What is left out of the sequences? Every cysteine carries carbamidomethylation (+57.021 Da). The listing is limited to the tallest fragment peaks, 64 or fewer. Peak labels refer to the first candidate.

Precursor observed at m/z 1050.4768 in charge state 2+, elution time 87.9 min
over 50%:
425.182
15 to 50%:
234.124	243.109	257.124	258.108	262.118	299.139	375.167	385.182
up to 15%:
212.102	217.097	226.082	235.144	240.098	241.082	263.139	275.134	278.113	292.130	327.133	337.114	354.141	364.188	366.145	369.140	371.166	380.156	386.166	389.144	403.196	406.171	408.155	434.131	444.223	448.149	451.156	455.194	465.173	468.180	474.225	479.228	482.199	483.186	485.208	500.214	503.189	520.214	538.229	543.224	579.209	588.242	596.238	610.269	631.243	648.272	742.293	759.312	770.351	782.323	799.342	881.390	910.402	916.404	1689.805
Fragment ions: y2 (275.134) | y3 (403.196) | b2 (262.118) | b3 (425.182) | b4 (588.242) | b7 (916.404) | y2-H2O (257.124) | y2-NH3 (258.108) | y3-H2O (385.182) | y3-NH3 (386.166) | y4-NH3 (500.214) | b3-NH3 (408.155) | b6-H2O (799.342) | a2 (234.124) | TVY internal (364.188) | QNQ internal (371.166) | YNQ internal (406.171) | YYQ internal (455.194) | NQNQ internal (485.208) | YNQN internal (520.214)
Assignment: NFYYQTVYVYNQNQQQ (good, 90%)
PTMs: none; Elemental formula: C96H130N24O30; Theoretical neutral mass: 2098.9385 Da; Mass error: +0.3 ppm; Share of listed intensity explained: 47%; Bond coverage: 6 of 15; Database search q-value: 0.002; Measured neutral mass: 2098.939 Da; Specificity: one end was not made by the enzyme; Order not fixed by the main ion series: N1-F2, Q5-V7, Y8-N13

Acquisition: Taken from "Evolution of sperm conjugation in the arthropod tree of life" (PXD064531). Sample conditions: organism: Cuerna striata; material: spermatostyles (pooled from several males); extract: SDS-PAGE gel slice, in-gel tryptic digest; fraction: gel slice 3. The proteins underwent trypsin digestion. Run on Orbitrap Fusion Lumos.